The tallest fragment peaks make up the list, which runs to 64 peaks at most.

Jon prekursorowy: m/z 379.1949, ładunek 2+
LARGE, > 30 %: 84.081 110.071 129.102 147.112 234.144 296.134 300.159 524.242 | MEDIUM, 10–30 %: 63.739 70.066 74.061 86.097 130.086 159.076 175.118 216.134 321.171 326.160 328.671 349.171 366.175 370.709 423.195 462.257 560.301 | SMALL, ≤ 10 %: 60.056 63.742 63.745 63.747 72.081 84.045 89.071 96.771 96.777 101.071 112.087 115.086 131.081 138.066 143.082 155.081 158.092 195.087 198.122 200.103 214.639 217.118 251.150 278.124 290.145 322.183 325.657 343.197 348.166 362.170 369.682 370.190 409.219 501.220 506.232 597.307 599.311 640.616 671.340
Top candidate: TGHLDSK
Confidence: 0.75
Alternatives: TGHIDSK [0.25]
Identified fragments, assuming the first:
147.112  y1
234.144  y2
349.171  y3
462.257  y4
599.311  y5
300.159  y5^2
328.671  y6^2
159.076  b2
296.134  b3
409.219  b4
524.242  b5
129.102  y1-H2O
130.086  y1-NH3
216.134  y2-H2O
217.118  y2-NH3
278.124  b3-H2O
506.232  b5-H2O
74.061  a1
131.081  a2
370.190  p-H2O^2
195.087  internal GH
251.150  internal HL
366.175  internal HLD
423.195  internal GHLD
84.081  imm K-NH3
86.097  imm L/I
110.071  imm H

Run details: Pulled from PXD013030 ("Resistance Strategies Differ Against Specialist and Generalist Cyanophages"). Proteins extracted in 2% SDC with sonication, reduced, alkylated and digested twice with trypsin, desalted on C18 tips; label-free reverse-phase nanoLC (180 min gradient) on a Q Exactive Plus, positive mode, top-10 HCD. Recorded for this sample: organism: Synechococcus; treatment: cyanophage infection. enzyme=trypsin. Fragmentation used: HCD.